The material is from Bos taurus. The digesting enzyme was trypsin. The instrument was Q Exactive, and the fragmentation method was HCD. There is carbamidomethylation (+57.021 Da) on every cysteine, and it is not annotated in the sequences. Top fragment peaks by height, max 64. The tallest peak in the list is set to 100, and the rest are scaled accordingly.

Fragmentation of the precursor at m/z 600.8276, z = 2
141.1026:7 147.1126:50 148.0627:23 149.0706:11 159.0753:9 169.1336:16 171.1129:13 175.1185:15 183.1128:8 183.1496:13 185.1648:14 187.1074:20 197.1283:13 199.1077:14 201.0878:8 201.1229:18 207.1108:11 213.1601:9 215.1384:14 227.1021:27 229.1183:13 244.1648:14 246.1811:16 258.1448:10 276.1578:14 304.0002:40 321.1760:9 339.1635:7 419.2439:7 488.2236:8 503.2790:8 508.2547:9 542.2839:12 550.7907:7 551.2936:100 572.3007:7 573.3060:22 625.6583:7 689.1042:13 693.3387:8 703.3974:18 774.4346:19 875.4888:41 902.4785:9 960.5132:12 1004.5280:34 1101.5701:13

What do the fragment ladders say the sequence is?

Since the precursor at m/z 600.8276 has charge 2+, its neutral mass is 1199.641 Da.

y ladder, starting at 19.018 for water plus a proton, read from the C-terminus:
y1 147.1126: +128.0948 = K
y2 276.1578: +129.0452 = E
y4 503.2790: +227.1212 = a gap that fits A + R, or L/I + N, or Q + V (order open)
y6 703.3974: +200.1184 = a gap that fits L/I + S, or T + V (order open)
y7 774.4346: +71.0372 = A
y8 875.4888: +101.0542 = T
y9 1004.5280: +129.0392 = E
y10 1101.5701: +97.0421 = P
Delta (MH+ - last y): 99.08 = V

Result: VPETA<gap 200.1184><gap 227.1212>EK, incomplete where a mass is shown.

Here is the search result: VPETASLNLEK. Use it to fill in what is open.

The gap of 200.1184 is SL, calculated 200.116.
The gap of 227.1212 is NL, calculated 227.127.
The peptide's calculated mass is 1199.640 Da.

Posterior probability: 99%
Assignments: y1 (147.1126); y2 (276.1578); y4 (503.2790); y6 (703.3974); y7 (774.4346); y8 (875.4888); y9 (1004.5280); y10 (1101.5701); y10²⁺ (551.2936); b2 (197.1283); y2-H2O (258.1448); y10-H2O²⁺ (542.2839); a2 (169.1336); internal-AS (159.0753); internal-SL-H2O (183.1128); internal-PE-CO (199.1077); internal-SL (201.1229); internal-PE (227.1021)